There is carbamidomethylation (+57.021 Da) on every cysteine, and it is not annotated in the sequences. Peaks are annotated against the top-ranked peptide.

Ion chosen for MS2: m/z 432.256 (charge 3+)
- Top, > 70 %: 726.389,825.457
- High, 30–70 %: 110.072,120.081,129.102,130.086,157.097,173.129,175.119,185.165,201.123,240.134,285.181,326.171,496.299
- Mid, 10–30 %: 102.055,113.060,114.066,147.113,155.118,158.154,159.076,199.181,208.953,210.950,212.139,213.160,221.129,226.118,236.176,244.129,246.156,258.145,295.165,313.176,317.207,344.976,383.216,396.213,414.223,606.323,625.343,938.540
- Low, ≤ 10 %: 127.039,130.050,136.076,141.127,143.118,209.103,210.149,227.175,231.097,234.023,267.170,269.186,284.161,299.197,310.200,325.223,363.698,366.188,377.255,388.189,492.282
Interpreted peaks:
E immonium	102.055
H immonium	110.072
a2	129.102
b2	157.097
y1	175.119
b3-H2O	226.118
internal GSL-H2O	240.134
b3	244.129
y2	246.156
internal GSL	258.145
y5 2+	313.176
y6 2+	363.698
y3-NH3	366.188
y3	383.216
y4	496.299
y5	625.343
y6	726.389
y7	825.457
y8	938.540
ID: VGSLIVTELHAR
How sure: 0.99
Modified residues: none; Calculated monoisotopic mass: 1293.7405 Da; Matched intensity: 47%; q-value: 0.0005

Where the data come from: Sample from Rattus norvegicus. Sample conditions: method: nanoLC-MS/MS, data-dependent acquisition, label-free. Protease for the digest: trypsin.